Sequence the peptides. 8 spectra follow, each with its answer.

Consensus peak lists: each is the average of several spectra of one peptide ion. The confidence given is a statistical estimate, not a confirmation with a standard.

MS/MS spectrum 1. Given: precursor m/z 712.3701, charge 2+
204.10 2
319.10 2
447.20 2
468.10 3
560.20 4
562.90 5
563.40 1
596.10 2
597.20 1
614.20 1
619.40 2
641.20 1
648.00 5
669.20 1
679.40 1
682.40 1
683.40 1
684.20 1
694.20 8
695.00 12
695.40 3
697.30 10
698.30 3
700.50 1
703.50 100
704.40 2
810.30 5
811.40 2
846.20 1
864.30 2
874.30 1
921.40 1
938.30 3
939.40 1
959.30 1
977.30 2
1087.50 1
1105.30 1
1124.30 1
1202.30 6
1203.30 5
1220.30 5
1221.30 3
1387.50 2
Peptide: EGLWQIHLQDGK [firm]
Molecular formula: C64H98N18O19
Calculated monoisotopic mass: 1422.7256 Da
Matched intensity: 76%
Taxon: Escherichia coli
Fragment annotation: precursor-H2O 2+ (703.50); y6 (697.30); b10-H2O (1202.30); y11 2+ (648.00); y9 2+ (562.90); y7 (810.30); b10-H2O 13C (1203.30); b10 (1220.30); y5 (560.20); y8 (938.30); y6 13C (698.30); b4-H2O (468.10); b10 13C (1221.30); b7 (864.30); b8 (977.30); y2 (204.10); y7 13C (811.40); y3 (319.10); y8 13C (939.40)

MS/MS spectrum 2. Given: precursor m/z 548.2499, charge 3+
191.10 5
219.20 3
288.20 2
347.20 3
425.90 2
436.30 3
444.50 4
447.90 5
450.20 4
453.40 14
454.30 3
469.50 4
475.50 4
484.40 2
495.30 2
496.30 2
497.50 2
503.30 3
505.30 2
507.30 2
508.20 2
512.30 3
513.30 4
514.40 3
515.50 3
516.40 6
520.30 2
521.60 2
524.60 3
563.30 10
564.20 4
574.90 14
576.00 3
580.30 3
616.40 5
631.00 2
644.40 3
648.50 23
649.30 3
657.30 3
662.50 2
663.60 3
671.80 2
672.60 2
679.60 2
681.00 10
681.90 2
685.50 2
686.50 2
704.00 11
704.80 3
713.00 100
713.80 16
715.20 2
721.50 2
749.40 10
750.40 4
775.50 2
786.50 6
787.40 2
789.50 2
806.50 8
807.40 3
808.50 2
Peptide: AFEM[Oxidation]GWRPDM[Oxidation]SGVK [firm]
Molecular formula: C71H107N19O22S2
Calculated monoisotopic mass: 1641.7279 Da
Matched intensity: 52%
Taxon: Escherichia coli
Fragment annotation: y12 2+ (713.00); y11 2+ (648.50); y10 2+ (574.90); y8 2+ (453.40); y12-H2O 2+ (704.00); y7 (749.40); y13 2+ (786.50); a2 (191.10); y7 13C (750.40); b2 (219.20); b4 (495.30)

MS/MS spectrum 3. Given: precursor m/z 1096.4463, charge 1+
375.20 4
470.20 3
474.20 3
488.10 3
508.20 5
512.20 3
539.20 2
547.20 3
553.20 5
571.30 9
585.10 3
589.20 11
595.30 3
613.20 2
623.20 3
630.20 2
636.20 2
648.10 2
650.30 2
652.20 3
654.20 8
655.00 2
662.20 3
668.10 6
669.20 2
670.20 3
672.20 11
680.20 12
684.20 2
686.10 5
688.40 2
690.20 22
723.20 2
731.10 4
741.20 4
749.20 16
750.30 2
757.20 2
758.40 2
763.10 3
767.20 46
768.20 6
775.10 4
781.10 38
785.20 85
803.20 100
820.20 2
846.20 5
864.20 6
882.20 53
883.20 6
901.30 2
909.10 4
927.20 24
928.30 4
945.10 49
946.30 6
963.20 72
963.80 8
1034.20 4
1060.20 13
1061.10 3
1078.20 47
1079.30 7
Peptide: DVTTGDTLC[Carbamidomethyl]D [firm]
Molecular formula: C42H69N11O21S
Calculated monoisotopic mass: 1095.4390 Da
Matched intensity: 66%
Taxon: Escherichia coli
Fragment annotation: b8 (803.20); b8-H2O (785.20); b9 (963.20); y8 (882.20); b9-H2O (945.10); precursor-H2O (1078.20); y7 (781.10); b7 (690.20); y6 (680.20); b6 (589.20); b7-H2O (672.20); b6-H2O (571.30); y8 13C (883.20)

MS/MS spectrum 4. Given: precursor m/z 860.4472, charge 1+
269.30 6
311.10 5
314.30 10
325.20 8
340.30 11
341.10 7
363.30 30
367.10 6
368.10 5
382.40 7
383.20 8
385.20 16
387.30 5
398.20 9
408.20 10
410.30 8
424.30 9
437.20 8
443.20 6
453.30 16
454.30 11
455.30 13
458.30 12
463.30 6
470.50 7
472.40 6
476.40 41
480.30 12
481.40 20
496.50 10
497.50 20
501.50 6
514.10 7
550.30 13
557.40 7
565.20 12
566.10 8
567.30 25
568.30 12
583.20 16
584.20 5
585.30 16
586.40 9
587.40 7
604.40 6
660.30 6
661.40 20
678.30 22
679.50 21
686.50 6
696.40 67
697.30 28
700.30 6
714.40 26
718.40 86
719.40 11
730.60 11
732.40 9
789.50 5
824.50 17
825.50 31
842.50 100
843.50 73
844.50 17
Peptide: AAGGQLSEK [firm]
Molecular formula: C35H61N11O14
Calculated monoisotopic mass: 859.4399 Da
Matched intensity: 48%
Taxon: Escherichia coli
Fragment annotation: precursor-H2O (842.50); y7 (718.40); b8-H2O (696.40); y4 (476.40); y3 (363.30); b8-H2O 13C (697.30); b8 (714.40); b7-H2O (567.30); y6 (661.40); b7 (585.30); b5 (385.20); b7-H2O 13C (568.30); y4-H2O (458.30); b6-H2O (480.30); y7 13C (719.40); y5 (604.40); y8 (789.50)

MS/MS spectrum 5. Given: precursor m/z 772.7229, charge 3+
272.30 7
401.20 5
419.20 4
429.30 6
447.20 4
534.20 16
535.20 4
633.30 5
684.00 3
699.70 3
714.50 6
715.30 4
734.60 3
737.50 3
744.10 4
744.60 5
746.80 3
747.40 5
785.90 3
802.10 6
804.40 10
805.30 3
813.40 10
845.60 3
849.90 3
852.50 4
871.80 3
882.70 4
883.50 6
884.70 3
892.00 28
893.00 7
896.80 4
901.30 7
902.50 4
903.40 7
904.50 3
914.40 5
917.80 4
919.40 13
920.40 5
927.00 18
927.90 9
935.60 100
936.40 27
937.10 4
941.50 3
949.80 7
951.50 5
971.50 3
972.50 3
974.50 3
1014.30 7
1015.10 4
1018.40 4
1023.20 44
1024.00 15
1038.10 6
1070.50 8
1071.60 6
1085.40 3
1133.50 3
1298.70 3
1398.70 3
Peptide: ELGFPGLVTGVLDVDGNVDM[Oxidation]PR [firm]
Molecular formula: C101H162N26O34S
Calculated monoisotopic mass: 2315.1467 Da
Matched intensity: 58%
Taxon: Escherichia coli
Fragment annotation: y18 2+ (935.60); b20 2+ (1023.20); b18 2+ (892.00); y4 (534.20); y8 (919.40); b8 (813.40); y7 (804.40); b11 (1070.50); y8-H2O (901.30); b4-H2O (429.30); y15 2+ (802.10); b7 (714.50); y8 13C (920.40); y3-H2O (401.20); y5 (633.30); b9 (914.40); y6 (747.40); b4 (447.20); y3 (419.20); y4 13C (535.20); y9 (1018.40); y7 13C (805.30); y10 (1133.50); b13 (1298.70); b10 (971.50)

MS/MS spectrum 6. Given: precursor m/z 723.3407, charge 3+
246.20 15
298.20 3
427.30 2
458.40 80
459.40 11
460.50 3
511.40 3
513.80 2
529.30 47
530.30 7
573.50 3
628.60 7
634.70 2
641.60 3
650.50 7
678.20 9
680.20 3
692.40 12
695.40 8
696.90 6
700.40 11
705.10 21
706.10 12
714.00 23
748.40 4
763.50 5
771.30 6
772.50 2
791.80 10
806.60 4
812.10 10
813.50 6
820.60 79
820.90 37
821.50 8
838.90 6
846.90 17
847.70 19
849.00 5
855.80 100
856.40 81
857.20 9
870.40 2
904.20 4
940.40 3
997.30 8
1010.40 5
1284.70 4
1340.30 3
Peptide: GAQTNNGQANAAADAGQVAPDAR [good]
Molecular formula: C85H138N32O35
Calculated monoisotopic mass: 2167.0002 Da
Matched intensity: 56%
Taxon: Escherichia coli
Fragment annotation: b19 2+ (855.80); y4 (458.40); b18 2+ (820.60); y5 (529.30); b19-H2O 2+ (846.90); y2 (246.20); y4 13C (459.40); y17 2+ (791.80); b15 2+ (678.20); b22 2+ (997.30); y5 13C (530.30); y6 (628.60); y8 (813.50); y18 2+ (849.00); y16 2+ (763.50); b14 (1284.70); y5-H2O (511.40)

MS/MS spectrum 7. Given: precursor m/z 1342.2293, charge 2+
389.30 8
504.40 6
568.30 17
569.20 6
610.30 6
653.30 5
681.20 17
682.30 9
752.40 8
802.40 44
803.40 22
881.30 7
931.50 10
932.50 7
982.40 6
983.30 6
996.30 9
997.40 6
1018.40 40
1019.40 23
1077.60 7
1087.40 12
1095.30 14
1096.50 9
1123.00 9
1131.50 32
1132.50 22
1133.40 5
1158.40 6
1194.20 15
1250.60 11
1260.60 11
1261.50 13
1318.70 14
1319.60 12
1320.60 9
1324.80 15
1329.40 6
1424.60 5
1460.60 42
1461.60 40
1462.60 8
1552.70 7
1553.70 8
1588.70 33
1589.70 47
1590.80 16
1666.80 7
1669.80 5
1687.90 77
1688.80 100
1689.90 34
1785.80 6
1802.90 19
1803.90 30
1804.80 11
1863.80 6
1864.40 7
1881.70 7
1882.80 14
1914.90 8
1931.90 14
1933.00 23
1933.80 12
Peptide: AILAAAGIAEDVKISELSEGQIDTLR [firm]
Molecular formula: C116H199N31O41
Calculated monoisotopic mass: 2682.4440 Da
Matched intensity: 73%
Taxon: Escherichia coli
Fragment annotation: y15 13C (1688.80); y15 (1687.90); y7 (802.40); y13 (1460.60); y9 (1018.40); y13 13C (1461.60); y14 (1588.70); y10 (1131.50); y9 13C (1019.40); y10 13C (1132.50); y7 13C (803.40); y16 (1802.90); b7 (568.30); b8 (681.20); b14-H2O (1318.70); b12 (1095.30); y17 (1931.90); y20 2+ (1087.40); b14-H2O 13C (1319.60); y11 (1260.60); y24 2+ (1250.60); y8 (931.50); b8 13C (682.30); b12 13C (1096.50); y21 2+ (1123.00); b11 (996.30); y3 (389.30); b9 (752.40); y17-NH3 (1914.90); b16 13C (1553.70); b16 (1552.70); y8 13C (932.50); b19 (1881.70); b12-H2O (1077.60); b10 (881.30); y4 (504.40); y16-NH3 (1785.80); b7 13C (569.20); b19-H2O (1863.80); y12-H2O (1329.40); y22 2+ (1158.40); b11 13C (997.40); a8 (653.30); y15-H2O (1669.80)

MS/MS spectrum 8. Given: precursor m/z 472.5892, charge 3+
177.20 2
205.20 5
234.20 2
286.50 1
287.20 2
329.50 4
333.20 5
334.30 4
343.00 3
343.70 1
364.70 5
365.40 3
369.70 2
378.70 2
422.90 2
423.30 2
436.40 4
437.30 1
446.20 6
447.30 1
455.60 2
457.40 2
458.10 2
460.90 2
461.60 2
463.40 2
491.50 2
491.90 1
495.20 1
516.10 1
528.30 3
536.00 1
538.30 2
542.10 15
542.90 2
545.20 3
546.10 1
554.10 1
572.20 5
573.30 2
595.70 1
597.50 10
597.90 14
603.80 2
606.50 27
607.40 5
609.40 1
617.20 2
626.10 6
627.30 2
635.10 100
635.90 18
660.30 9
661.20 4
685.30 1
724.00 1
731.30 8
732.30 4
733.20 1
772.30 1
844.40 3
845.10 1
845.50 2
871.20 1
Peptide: FGETHLADVLVSK [firm]
Molecular formula: C64H102N16O20
Calculated monoisotopic mass: 1414.7456 Da
Matched intensity: 64%
Taxon: Escherichia coli
Fragment annotation: y12 2+ or b12 2+ (635.10); y11 2+ (606.50); b10 2+ or y10 2+ (542.10); y11-H2O 2+ (597.50); y6 (660.30); y7 (731.30); y4 (446.20); y3 (333.20); b5 (572.20); y7 13C (732.30); y6 13C (661.20); y5 (545.20); b6 2+ (343.00); y8 (844.40); y5-NH3 (528.30); b7-H2O 2+ (369.70); b5 13C (573.30); b7 2+ (378.70); y5 13C (546.10); y4 13C (447.30)

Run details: The sample was sourced from Escherichia coli. Fragmentation type: CID. The fragment scans are low resolution (about ±0.5 m/z).